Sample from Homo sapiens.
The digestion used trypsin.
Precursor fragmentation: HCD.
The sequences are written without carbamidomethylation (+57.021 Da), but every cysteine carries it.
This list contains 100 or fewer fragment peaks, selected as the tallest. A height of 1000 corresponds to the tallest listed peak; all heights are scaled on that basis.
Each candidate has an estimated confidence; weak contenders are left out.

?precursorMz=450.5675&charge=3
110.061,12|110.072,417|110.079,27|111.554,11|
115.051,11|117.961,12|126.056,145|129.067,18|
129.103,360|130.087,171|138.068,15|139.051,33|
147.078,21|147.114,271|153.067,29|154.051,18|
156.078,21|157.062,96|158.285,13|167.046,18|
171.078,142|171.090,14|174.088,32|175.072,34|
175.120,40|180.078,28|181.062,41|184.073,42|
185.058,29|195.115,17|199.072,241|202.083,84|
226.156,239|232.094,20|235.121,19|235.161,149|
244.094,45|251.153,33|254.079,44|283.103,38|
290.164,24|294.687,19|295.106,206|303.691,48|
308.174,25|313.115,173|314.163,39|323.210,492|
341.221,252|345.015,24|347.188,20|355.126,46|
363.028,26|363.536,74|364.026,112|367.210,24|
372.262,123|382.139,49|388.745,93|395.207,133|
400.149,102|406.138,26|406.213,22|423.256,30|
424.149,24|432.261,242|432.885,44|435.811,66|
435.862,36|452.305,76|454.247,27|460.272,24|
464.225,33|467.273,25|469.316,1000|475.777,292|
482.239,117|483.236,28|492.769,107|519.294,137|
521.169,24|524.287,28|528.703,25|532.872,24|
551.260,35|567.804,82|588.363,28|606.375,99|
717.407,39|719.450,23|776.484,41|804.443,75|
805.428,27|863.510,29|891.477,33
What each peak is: 469.316 y4+, 323.210 PPK internal, 110.072 Imm-H, 129.103 y1-H2O+, 475.777 y9++, 147.114 y1+, 432.261 y8++, 199.072 b2+, 226.156 PK internal, 295.106 b3-H2O+, 313.115 b3+, 130.087 y1-NH3+, 235.161 y4++, 171.078 a2+, 519.294 y10++, 395.207 SGLH internal, 372.262 y3+, 400.149 b4+, 606.375 y5+, 157.062 SS-H2O internal, 388.745 y7++, 202.083 SN internal, 567.804 y11-NH3++, 382.139 b4-H2O+, 303.691 y5++, 184.073 SN-H2O internal, 181.062 b2-H2O+, 776.484 y7+, 175.072 SS internal, 251.153 LH internal, 174.088 SN-CO internal, 423.256 y8-H2O++, 863.510 y8+, 308.174 GLH internal, 460.272 HPPK internal, 147.078 SS-CO internal, 232.094 SSG internal, 235.121 HP internal, 195.115 PP internal
Possible sequences:
1) (-17.03)-QSNSSSGLHPPKK | 0.99
Modified residues: cyclisation to pyroglutamate on the N-terminus
Monoisotopic mass: 1348.6735 Da
Protein match: DmX-like protein 1 (DMXL1, Q9Y485)
Protein positions: 1268-1280
Protein's organism: Homo sapiens
Precursor neutral mass: 1348.681 Da
Stretches of unproven order: Q1-S2, G7-L8, P11-K12